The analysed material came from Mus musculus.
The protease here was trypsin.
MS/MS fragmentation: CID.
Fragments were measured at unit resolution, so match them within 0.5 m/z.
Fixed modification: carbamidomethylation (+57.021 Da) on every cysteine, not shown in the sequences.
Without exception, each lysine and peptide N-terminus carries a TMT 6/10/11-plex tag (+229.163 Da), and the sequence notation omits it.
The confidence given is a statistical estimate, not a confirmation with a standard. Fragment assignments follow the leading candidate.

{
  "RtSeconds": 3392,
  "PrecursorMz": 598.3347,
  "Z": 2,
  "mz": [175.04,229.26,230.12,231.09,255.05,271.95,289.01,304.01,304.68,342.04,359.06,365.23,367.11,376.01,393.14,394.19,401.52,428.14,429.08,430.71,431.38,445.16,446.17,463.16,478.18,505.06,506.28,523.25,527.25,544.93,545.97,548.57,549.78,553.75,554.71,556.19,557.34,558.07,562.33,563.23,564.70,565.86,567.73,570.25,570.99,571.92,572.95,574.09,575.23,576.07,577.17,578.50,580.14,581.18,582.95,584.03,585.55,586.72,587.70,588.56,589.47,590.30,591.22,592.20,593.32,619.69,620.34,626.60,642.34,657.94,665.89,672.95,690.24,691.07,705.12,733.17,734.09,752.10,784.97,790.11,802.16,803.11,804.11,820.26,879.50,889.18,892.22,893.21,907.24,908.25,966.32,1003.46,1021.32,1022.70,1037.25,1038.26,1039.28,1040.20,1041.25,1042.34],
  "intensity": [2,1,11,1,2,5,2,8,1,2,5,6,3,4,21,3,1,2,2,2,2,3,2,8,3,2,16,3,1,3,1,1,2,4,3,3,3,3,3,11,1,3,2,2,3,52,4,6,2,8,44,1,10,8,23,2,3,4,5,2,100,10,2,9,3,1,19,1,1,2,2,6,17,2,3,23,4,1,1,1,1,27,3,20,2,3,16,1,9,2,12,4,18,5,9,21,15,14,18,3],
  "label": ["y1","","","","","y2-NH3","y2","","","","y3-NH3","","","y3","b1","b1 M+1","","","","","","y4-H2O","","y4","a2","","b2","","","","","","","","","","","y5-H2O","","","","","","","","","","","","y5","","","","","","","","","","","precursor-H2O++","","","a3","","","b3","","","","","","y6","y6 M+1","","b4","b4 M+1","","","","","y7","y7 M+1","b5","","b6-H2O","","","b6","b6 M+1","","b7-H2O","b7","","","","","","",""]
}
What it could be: {"YINLSSNR": "99%"}
Modified residues: only the fixed ones
Theoretical neutral mass: 1194.6560 Da
Precursor error: -0.9 ppm
Explained intensity: 45%
Bond coverage: 7 of 7
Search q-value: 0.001
Species: Mus musculus